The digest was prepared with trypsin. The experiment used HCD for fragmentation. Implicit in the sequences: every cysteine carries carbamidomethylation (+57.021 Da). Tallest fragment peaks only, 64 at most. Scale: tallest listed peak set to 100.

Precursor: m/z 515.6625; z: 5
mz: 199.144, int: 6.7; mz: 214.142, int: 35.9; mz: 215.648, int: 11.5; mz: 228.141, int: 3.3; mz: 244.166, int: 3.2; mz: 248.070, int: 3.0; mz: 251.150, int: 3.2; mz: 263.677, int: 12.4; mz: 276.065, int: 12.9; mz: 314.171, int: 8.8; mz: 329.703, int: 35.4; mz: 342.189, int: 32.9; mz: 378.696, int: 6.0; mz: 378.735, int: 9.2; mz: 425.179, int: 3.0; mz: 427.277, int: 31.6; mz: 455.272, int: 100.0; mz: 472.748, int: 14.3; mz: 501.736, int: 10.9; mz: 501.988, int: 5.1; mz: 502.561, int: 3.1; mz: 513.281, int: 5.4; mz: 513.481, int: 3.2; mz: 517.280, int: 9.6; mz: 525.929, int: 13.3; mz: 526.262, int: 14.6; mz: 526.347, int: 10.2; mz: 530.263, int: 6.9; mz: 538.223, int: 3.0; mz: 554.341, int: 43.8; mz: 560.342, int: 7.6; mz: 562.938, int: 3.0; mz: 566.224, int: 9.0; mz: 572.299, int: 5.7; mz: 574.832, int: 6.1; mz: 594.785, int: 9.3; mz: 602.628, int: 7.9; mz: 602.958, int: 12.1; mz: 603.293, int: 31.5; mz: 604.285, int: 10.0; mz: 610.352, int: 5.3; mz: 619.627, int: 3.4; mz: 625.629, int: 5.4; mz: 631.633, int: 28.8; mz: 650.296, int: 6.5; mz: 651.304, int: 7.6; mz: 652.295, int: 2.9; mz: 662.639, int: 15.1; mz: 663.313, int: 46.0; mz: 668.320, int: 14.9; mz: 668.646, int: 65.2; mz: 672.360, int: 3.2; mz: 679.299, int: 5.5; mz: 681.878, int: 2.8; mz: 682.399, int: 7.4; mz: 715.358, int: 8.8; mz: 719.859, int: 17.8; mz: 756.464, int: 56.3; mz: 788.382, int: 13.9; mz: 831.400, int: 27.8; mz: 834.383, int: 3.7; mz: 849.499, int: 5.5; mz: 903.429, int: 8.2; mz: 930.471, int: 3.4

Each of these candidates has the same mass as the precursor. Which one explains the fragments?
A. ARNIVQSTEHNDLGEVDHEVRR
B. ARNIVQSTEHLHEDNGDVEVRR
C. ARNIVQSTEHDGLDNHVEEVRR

B. b and y ions with a match: 12 for A, 17 for B and 12 for C.

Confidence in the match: firm, 99%
Peak labels: y3++ = 215.648; y5++ = 329.703; y8++ = 472.748; y9++ = 530.263; y10++ = 594.785; y11++ = 663.313; y12++ = 719.859; y13++ = 788.382; y13+++ = 525.929; y15++ = 903.429; y15+++ = 602.628; y16+++ = 631.633; b3 = 342.189; b4 = 455.272; b4++ = 228.141; b5 = 554.341; b6 = 682.399; a4 = 427.277; a5 = 526.347; int. HL = 251.150; y13+++ iso1 = 526.262; y15+++ iso1 = 602.958